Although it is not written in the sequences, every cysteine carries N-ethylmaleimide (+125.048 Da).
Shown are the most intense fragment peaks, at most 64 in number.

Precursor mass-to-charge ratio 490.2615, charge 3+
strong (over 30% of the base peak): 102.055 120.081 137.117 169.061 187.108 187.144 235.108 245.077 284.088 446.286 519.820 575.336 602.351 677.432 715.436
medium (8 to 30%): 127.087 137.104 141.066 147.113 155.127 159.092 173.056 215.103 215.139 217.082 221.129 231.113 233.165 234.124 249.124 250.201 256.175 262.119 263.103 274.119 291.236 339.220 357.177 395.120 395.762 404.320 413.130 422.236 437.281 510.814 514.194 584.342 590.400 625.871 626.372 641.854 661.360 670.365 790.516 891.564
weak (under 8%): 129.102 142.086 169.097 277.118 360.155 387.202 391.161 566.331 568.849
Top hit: EGDEFTLSWLK[+8.0142]K[+8.0142] - 99%
Modifications: a heavy SILAC label on K11 and a heavy SILAC label on K12
Molecular formula: C55[13C]12H101N11[15N]4O21
Mass error: +3.1 ppm
Share of listed intensity explained: 62%
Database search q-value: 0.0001
From protein: Xaa-Pro aminopeptidase ApepP (ApepP, Q9VJG0)
Position in protein: 597-608
Species: Drosophila melanogaster
Order not fixed by the main ion series: none
Peak identities:
mz,ion
102.055,a1
120.081,immonium F
137.117,y1-H2O
155.127,y1
159.092,immonium W
169.061,b2-H2O
173.056,internal GD
187.144,internal TL-CO
215.139,internal TL
217.082,internal DE-CO
221.129,internal FT-CO
231.113,internal FT-H2O
245.077,internal DE
249.124,internal FT
250.201,internal LK[+8.0142]
274.119,internal SW
277.118,internal EF
284.088,b3-H2O
291.236,y2
339.220,y5++
387.202,internal LSW
395.762,y6++
404.320,y3
413.130,b4-H2O
437.281,y7-H2O++
446.286,y7++
510.814,y8-H2O++
519.820,y8++
575.336,y9-H2O++
584.342,y9++
590.400,y4
641.854,y10++
661.360,y11-H2O++
670.365,y11++
677.432,y5
790.516,y6
891.564,y7

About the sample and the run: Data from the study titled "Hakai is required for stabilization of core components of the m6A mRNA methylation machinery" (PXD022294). Taxon: Drosophila melanogaster. The proteins had been digested by trypsin. Recorded with HCD fragmentation (instrument: Q Exactive Plus).